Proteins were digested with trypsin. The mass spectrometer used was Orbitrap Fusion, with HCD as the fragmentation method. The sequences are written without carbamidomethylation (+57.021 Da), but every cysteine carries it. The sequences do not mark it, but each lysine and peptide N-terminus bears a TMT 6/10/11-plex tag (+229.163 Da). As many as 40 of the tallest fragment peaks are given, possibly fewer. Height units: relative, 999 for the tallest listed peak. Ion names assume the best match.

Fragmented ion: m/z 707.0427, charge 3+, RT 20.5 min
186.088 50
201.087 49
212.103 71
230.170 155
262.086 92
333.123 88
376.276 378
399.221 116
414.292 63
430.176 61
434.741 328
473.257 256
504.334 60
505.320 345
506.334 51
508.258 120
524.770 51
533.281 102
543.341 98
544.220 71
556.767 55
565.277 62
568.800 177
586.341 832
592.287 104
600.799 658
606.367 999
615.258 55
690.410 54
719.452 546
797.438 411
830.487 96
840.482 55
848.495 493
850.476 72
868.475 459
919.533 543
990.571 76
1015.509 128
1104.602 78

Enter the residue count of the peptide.
It contains 15 residues.

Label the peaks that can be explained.
y3 = 606.367, b3 = 586.341, y4 = 719.452, y6 = 919.533, y5 = 848.495, b6 = 868.475, b5 = 797.438, y1 = 376.276, y2 = 505.320, b2 = 473.257, cleaved tag = 230.170, b7 = 1015.509, y5-H2O = 830.487, internal-M[Oxidation]N = 262.086, internal-NAM[Oxidation] = 333.123, y8 = 1104.602, y7 = 990.571, internal-PN = 212.103, internal-PNAM[Oxidation]N = 544.220, internal-PNAM[Oxidation] = 430.176, a6 = 840.482, internal-PNAM[Oxidation]NA = 615.258, internal-NA = 186.088, internal-AE = 201.087

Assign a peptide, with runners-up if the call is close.
QDLPNAM[Oxidation]NAAEITEK, secure

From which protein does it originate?
ADP-ribosylation factor (CHLRE_02g142687v5, A8IL29), residues 128 to 142.